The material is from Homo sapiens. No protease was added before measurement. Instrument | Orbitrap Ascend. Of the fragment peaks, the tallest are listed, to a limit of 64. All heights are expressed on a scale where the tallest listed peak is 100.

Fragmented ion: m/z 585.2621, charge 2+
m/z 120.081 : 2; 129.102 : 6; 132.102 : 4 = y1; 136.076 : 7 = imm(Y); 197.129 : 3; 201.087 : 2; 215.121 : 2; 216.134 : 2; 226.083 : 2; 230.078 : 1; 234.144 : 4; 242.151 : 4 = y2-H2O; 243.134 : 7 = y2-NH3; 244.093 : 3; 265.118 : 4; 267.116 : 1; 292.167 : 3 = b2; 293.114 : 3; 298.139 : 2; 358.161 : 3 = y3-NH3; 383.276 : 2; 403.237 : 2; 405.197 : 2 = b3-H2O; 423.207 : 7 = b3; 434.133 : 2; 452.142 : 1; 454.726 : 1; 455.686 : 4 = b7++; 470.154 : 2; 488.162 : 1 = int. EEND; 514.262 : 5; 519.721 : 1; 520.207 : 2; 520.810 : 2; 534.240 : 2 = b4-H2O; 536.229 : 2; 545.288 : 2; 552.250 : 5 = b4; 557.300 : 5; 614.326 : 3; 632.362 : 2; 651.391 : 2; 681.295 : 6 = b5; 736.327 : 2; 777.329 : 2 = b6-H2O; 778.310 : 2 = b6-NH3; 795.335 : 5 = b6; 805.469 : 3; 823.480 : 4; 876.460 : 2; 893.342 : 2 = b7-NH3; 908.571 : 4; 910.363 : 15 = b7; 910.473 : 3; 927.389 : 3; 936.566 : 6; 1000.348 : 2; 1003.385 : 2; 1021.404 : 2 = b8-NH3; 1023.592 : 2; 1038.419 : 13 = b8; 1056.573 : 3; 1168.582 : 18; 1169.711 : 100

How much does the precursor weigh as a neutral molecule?
Neutral mass = 2 × (m/z − 1.00728) = 1168.510 Da.

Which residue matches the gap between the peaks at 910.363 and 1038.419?
For a gap of 128.056, the match is glutamine (Q), with residue mass 128.059.

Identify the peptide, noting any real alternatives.
KYMEENDQL (99%)

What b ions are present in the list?
b2, b3, b4, b5, b6, b7 and b8.

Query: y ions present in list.
y1.

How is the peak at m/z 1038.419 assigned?
The m/z 1038.419 peak is b8, meaning the first 8 residues (KYMEENDQ), charge 1+.